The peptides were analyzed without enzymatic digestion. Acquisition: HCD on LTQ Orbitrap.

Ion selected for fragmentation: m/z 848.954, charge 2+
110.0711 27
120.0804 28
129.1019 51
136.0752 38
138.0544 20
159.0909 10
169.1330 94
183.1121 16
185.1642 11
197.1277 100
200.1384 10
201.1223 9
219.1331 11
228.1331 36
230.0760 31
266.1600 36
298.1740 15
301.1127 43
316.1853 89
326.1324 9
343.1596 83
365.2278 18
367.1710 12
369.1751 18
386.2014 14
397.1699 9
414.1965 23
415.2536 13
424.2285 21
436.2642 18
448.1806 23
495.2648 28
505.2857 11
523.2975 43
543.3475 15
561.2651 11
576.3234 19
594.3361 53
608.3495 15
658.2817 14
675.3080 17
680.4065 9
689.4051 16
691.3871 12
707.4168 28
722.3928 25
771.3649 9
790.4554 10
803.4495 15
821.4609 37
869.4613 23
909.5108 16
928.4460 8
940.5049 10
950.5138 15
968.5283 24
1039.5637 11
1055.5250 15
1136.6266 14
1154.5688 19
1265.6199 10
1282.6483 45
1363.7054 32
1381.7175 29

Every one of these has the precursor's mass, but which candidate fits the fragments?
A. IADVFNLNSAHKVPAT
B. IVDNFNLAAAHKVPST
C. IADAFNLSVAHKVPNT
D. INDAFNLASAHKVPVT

Chosen: D (INDAFNLASAHKVPVT).

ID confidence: 99%
Fragment assignments: immonium H (110.0711), immonium F (120.0804), int. VP-CO (169.1330), int. VP (197.1277), a_2 (200.1384), y_2-H2O (201.1223), y_2 (219.1331), b_2 (228.1331), int. ND (230.0760), int. HK (266.1600), y_3-H2O (298.1740), int. NDA (301.1127), y_3 (316.1853), b_3-NH3 (326.1324), b_3 (343.1596), int. HKV (365.2278), int. ASAH (367.1710), a_4 (386.2014), b_4-NH3 (397.1699), b_4 (414.1965), y_4 (415.2536), int. SAHK (424.2285), int. AHKV (436.2642), int. NDAF (448.1806), y_5 (543.3475), b_5 (561.2651), b_6-NH3 (658.2817), b_6 (675.3080), y_6 (680.4065), b_7-NH3 (771.3649), y_9 (909.5108), b_9-H2O (928.4460), b_12-NH3 (1265.6199), b_12 (1282.6483), b_13-H2O (1363.7054), b_13 (1381.7175)